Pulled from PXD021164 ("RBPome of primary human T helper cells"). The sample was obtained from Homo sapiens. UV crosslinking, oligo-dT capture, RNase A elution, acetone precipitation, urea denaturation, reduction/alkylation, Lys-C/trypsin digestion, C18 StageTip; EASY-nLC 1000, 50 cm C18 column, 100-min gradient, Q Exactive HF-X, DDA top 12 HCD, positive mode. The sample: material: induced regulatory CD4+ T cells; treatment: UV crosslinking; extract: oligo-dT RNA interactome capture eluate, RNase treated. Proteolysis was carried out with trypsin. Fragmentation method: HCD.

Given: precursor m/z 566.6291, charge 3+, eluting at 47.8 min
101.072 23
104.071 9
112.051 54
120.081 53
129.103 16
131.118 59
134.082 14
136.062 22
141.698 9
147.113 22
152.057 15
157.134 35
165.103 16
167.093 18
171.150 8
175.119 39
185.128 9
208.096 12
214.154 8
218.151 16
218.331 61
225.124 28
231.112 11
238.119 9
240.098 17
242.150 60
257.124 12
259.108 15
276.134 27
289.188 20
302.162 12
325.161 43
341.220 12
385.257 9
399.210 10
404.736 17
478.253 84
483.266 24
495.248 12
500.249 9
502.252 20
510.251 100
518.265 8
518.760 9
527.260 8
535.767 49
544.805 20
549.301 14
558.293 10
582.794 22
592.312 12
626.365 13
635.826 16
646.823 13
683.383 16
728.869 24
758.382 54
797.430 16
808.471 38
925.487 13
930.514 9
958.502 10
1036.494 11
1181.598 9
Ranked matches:
1. LQFQQQQNSIH[Carbamidomethyl]AAK (90%)
Formula: C73H116N24O23
Theoretical neutral mass: 1696.8645 Da
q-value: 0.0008
From protein: Zinc finger CCCH domain-containing protein 14 (ZC3H14, Q6PJT7)
Taxon: Homo sapiens
Peak assignments: 101.072 Imm-Q | 120.081 Imm-F | 129.103 y1-H2O+ | 147.113 y1+ | 214.154 a2+ | 218.151 y2+ | 225.124 b2-NH3+ | 242.150 b2+ | 289.188 y3+ | 399.210 y7++ | 483.266 y4+ | 500.249 b4-NH3+ | 518.265 y9-H2O++ | 518.760 y9-NH3++ | 582.794 y10-NH3++ | 646.823 y11-NH3++ | 683.383 y6+ | 728.869 y12++ | 797.430 y7+ | 925.487 y8+ | 1181.598 y10+